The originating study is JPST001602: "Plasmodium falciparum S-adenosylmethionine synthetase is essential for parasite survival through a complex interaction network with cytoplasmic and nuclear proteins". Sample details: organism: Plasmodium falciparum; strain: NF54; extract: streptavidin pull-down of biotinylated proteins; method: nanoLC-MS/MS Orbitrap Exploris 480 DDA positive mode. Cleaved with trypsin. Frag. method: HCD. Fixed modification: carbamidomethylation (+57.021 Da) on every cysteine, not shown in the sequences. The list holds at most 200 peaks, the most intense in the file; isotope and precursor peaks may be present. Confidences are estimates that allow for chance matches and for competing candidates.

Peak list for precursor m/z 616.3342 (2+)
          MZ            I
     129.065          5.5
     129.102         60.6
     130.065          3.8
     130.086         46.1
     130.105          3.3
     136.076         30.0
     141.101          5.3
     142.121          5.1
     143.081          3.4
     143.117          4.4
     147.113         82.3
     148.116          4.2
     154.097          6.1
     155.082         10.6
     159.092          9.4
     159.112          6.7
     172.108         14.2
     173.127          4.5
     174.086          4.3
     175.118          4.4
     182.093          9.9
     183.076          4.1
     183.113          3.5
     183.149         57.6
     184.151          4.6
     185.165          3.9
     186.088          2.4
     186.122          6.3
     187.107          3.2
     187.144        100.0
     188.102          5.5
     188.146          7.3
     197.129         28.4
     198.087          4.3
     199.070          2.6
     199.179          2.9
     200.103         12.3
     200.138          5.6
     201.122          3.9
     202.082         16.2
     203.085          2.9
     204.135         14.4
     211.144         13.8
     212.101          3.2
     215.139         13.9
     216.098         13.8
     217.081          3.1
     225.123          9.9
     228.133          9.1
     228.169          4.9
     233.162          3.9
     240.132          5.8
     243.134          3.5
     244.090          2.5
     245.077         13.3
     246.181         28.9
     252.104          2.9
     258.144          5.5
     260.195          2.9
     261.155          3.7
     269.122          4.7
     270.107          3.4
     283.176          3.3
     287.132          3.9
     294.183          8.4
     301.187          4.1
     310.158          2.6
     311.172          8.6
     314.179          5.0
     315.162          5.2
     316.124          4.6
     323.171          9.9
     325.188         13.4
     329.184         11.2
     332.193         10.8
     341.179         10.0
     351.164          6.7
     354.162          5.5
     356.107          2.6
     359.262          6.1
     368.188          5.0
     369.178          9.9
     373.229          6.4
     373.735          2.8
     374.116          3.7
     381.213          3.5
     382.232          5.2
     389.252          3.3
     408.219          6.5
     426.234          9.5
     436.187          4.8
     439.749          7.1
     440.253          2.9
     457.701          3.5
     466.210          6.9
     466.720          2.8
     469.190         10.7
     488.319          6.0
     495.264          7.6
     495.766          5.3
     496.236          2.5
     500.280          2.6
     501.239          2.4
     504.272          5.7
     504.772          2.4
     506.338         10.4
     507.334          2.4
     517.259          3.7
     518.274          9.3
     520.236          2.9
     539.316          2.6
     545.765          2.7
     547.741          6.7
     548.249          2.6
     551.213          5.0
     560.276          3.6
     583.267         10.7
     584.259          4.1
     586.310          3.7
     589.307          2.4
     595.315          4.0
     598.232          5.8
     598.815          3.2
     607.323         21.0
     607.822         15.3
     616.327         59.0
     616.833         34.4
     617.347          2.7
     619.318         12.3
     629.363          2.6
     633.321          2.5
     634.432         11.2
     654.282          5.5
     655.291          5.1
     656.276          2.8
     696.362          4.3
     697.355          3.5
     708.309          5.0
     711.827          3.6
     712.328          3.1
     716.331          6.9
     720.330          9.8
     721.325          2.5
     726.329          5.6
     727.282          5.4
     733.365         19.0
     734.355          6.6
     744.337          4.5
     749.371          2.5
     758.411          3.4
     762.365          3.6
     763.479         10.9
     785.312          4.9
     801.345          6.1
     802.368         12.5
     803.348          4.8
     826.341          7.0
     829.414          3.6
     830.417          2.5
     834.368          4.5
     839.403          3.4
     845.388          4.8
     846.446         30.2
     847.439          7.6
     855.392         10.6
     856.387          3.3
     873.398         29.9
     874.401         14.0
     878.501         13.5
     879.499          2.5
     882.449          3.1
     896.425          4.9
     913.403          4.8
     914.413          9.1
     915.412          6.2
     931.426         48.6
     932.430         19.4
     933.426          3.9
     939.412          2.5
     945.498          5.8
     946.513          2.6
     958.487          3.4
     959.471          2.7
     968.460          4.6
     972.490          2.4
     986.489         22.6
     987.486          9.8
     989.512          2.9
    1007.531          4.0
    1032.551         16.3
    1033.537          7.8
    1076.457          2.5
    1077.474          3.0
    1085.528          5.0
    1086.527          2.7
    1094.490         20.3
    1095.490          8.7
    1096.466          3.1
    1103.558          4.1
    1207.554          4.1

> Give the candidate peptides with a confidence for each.
(-17.03)-QLEDEKFIVK (confidence 0.99)

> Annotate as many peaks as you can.
ion	m/z
y1	147.11
y1-H2O	129.10
parent++	616.33
y1-NH3	130.09
parent++ 13C	616.83
b7	873.40
y2	246.18
a2	197.13
b8	986.49
parent-H2O++	607.32
parent-H2O++ 13C	607.82
b7 13C	874.40
y7	878.50
y5	634.43
y6	763.48
b4	469.19
b7-H2O	855.39
y4	506.34
b2	225.12
b8 13C	987.49
y8-H2O++	495.26
y7++	439.75
y6-H2O++	373.23
y3	359.26
y4-H2O	488.32
b5	598.23
y8++	504.27
b6	726.33
b3	354.16
y8-H2O++ 13C	495.77
y6++	382.23
b6-H2O	708.31
y2-H2O	228.17
b8-H2O	968.46
y1 13C	148.12
y8	1007.53
int EDE	374.12
a8	958.49
y1-H2O 13C	130.11
int KFI	389.25
int DEKF	520.24
y7++ 13C	440.25
y8-H2O	989.51
y6-H2O++ 13C	373.74
int EDE-H2O	356.11
y7 13C	879.50
y8++ 13C	504.77
Apparently also in the isolation window: TIPINTLYPNHSDSFK (3+, m/z 616.32): b2 215.14, y2 294.18, y3 381.21, y4 496.24, b5 539.32, y6 720.33, y7 834.37, y8 931.43, y9 1094.49